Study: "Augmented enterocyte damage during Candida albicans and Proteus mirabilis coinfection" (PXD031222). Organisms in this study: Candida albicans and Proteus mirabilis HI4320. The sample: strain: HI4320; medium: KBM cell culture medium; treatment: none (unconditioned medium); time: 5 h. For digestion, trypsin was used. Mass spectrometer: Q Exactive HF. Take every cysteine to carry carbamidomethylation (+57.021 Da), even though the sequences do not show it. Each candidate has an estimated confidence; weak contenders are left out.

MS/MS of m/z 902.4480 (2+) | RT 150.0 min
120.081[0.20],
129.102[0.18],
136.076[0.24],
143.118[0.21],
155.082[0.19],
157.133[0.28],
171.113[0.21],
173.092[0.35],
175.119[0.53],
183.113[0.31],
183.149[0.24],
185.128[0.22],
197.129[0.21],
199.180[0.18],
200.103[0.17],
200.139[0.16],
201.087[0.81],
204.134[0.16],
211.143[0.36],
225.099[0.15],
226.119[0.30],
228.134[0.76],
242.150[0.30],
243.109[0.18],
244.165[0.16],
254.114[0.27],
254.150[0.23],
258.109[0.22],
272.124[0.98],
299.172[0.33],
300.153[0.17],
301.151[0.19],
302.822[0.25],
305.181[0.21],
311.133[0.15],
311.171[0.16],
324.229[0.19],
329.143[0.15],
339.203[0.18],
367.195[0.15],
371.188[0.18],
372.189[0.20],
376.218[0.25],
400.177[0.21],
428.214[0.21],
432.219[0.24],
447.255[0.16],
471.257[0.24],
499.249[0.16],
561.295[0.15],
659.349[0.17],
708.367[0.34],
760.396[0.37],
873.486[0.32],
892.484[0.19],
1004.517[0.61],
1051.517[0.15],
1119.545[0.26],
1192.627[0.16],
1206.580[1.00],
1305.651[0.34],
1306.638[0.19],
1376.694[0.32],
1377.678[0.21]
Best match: GAVAEAVSDMLTNIQER
Probability: 99%
PTMs: none
Elemental formula: C74H126N22O28S
Error: -1.0 ppm
Bond coverage: 12 of 16
Residues the ladder does not order: G1-V3, N13-I14, Q15-E16
What each peak is: 175.119 is y1, 432.219 is y3, 659.349 is y5, 760.396 is y6, 873.486 is y7, 1004.517 is y8, 1119.545 is y9, 1206.580 is y10, 1305.651 is y11, 1376.694 is y12, 228.134 is b3, 299.172 is b4, 428.214 is b5, 499.249 is b6, 200.139 is a3, 471.257 is a6, 242.150 is internal AVA, 300.153 is internal VAE
Further peaks fit a co-eluting peptide: EAAIQVSNVAIFNAATGK, 2+, precursor 902.48. Ions: 201.087 is b2, 204.134 is y2, 272.124 is b3, 305.181 is y3, 376.218 is y4, 447.255 is y5, 708.367 is y7, 892.484 is y9, 1192.627 is y12